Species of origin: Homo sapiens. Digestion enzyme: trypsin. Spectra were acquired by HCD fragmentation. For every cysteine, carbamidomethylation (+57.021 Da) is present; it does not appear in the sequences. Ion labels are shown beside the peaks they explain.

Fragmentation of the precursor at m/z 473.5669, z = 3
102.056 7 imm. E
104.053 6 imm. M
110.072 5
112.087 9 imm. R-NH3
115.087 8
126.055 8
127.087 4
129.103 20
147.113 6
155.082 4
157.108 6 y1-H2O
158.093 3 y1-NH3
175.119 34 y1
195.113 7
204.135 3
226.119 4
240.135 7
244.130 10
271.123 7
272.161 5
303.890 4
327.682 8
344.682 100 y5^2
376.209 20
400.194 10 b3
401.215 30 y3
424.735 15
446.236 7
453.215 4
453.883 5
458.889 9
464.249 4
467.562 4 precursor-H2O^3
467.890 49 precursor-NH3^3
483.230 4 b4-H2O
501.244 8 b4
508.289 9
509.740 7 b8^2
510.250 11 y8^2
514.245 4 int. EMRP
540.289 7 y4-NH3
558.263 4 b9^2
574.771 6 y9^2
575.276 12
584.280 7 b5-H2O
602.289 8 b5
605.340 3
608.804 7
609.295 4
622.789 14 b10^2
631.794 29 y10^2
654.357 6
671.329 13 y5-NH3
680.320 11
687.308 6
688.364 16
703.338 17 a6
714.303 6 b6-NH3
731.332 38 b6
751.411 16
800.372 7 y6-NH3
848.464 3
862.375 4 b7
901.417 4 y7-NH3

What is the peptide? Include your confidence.
1) RNQ[Deamidated]TTEMRPER	90%
2) RN[Deamidated]QTTEMRPER	5%

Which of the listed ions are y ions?
y1, y3, y5, y8, y9 and y10.